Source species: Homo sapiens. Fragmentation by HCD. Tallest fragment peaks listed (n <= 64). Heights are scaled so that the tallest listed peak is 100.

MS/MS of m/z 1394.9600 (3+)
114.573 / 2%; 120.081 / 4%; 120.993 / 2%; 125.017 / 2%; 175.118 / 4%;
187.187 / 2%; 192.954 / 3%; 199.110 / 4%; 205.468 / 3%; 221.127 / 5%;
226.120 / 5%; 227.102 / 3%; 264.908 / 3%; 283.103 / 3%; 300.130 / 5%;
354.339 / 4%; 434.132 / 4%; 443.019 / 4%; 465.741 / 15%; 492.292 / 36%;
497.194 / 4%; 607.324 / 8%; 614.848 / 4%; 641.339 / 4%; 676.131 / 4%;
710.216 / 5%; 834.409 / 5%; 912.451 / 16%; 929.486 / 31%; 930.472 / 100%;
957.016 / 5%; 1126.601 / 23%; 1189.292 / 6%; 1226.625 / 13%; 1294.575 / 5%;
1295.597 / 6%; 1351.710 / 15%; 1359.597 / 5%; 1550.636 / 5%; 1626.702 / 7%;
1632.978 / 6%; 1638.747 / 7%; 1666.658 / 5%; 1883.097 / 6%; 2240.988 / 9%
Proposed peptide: GQPC(cam)INDDEEMKEVDLPEIEADSGC(cam)PQPVPPEN(deam)GFIR (60%)
Interpreted peaks: 120.081 [Imm-F], 175.118 [y1+], 199.110 [int. PE-CO], 226.120 [int. QP], 227.102 [int. PE], 465.741 [y8++], 492.292 [y4+], 607.324 [y5+], 912.451 [y8-H2O+], 930.472 [y8+], 1126.601 [y10+], 1351.710 [y12+], 1638.747 [y15-NH3+]